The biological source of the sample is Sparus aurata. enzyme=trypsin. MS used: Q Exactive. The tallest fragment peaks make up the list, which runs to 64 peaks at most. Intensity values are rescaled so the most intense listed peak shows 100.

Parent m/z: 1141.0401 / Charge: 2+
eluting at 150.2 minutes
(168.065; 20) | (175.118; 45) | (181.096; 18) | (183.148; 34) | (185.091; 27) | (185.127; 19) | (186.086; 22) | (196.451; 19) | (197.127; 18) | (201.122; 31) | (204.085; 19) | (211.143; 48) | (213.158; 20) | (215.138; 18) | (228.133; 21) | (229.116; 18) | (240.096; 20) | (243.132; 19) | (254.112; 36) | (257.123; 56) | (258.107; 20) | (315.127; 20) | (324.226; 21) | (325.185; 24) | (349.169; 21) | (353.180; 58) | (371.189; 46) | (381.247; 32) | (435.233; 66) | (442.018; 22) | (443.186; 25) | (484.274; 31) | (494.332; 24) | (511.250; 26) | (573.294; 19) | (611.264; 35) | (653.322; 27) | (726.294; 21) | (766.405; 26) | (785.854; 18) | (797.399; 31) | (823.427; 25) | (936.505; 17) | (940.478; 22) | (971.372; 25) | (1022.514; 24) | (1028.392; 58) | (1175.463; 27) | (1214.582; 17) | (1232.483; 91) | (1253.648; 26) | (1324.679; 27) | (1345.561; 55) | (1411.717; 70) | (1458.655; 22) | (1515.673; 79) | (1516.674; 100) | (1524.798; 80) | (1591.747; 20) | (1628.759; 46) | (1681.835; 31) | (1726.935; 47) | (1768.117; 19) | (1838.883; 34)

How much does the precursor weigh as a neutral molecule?
2280.066 Da, found by subtracting 1.00728 from the m/z and multiplying the difference by 2.

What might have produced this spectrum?
AGQADPLLGLLGFGGGMDFDSDK
P(correct): 99%

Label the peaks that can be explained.
240.10 -> b3-NH3+ | 257.12 -> b3+ | 315.13 -> int QAD | 324.23 -> int PLL | 349.17 -> y3+ | 381.25 -> int PLLG | 443.19 -> b5+ | 494.33 -> int PLLGL | 611.26 -> y5+ | 653.32 -> b7+ | 726.29 -> y6+ | 766.41 -> b8+ | 823.43 -> b9+ | 936.51 -> b10+ | 971.37 -> y9+ | 1028.39 -> y10+ | 1175.46 -> y11+ | 1232.48 -> y12+ | 1345.56 -> y13+ | 1458.66 -> y14+ | 1515.67 -> y15+ | 1516.67 -> y15+ iso1 | 1628.76 -> y16+ | 1838.88 -> y18+